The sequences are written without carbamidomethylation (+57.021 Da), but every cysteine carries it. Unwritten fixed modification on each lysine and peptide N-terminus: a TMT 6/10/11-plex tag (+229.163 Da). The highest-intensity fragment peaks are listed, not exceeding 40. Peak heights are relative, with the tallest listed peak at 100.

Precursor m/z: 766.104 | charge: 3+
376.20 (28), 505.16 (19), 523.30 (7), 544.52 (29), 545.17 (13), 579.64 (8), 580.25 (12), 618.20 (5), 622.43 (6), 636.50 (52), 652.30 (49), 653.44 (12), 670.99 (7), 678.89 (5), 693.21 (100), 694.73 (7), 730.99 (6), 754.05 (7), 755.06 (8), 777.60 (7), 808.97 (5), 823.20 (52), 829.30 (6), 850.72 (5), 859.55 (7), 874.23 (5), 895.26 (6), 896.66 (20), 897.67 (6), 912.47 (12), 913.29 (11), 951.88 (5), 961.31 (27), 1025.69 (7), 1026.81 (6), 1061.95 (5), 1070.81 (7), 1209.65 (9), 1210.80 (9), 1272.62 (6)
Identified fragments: 376.20 y1+ +K; 505.16 y2+ +E; 652.30 y3+ +F; 912.47 y5+ +FI; 1025.69 y6+ +L; 1209.65 y8+ +AI; 544.52 b7++; 580.25 b8++ +A; 636.50 b9++ +I; 693.21 b10++ +L; 823.20 b12++ +FI; 896.66 b13++ +F; 961.31 b14++ +E; 653.44 y3+ iso1; 1210.80 y8+ iso1
Candidate sequences:
- SQREELDAILFIFEK, 0.99
Modified residues: only the fixed ones; Theoretical neutral mass: 2295.2880 Da; Matched intensity: 72%; Cleavages seen: 7 of 14; Source protein: Ral GTPase-activating protein subunit alpha-1 (RALGAPA1, Q6GYQ0); Position in protein: 76-90; Order not shown by the fragments: S1-D7, F11-I12

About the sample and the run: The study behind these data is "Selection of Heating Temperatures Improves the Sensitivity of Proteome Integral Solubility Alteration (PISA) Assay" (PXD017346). Taxon: Homo sapiens. The digest was prepared with trypsin. Setup: Orbitrap Fusion, CID. Fragments were measured at unit resolution, so match them within 0.5 m/z.